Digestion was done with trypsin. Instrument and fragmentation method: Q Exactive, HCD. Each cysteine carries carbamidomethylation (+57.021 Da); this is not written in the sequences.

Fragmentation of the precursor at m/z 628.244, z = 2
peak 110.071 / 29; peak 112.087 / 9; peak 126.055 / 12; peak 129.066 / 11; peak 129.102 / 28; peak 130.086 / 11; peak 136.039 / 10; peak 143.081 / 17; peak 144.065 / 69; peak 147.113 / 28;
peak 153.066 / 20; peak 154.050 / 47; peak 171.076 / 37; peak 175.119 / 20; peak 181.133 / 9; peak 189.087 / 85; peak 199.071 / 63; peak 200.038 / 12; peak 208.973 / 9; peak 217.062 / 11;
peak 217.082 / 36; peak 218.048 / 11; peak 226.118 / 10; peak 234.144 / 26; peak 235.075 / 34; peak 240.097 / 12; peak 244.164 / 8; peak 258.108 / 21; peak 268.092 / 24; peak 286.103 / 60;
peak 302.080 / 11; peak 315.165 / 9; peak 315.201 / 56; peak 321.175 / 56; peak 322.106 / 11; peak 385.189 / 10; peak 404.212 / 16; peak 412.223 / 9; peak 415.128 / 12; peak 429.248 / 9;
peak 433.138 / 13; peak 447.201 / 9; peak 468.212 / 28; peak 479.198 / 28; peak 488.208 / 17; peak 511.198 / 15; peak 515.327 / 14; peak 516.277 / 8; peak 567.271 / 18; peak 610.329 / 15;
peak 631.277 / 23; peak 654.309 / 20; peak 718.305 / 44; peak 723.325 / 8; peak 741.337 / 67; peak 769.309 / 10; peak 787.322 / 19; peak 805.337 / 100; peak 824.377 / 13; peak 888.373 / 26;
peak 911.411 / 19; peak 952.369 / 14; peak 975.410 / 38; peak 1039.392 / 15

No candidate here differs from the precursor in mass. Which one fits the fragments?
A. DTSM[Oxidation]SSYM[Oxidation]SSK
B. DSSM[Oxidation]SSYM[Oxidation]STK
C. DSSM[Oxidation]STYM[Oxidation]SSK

A, which is DTSM[Oxidation]SSYM[Oxidation]SSK.

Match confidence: confident, 99%
Assigned peaks:
y1 +K 147.113
y2 +S 234.144
y3 +S 321.175
y4 +M[Oxidation] 468.212
y5 +Y 631.277
y6 +S 718.305
y7 +S 805.337
y8 +M[Oxidation] 952.369
y9 +S 1039.392
b2 +DT 217.082
y1-H2O 129.102
y1-NH3 130.086
y4-CH4SO 404.212
y6-CH4SO 654.309
y7-CH4SO 741.337
y7-H2O 787.322
y8-CH4SO 888.373
y9-CH4SO 975.410
y9-H2O(2+) 511.198
b2-H2O 199.071
b3-H2O 286.103
b4-H2O 433.138
a2 189.087
int. SM[Oxidation]-H2O 217.062
int. SM[Oxidation] 235.075
int. SM[Oxidation]S 322.106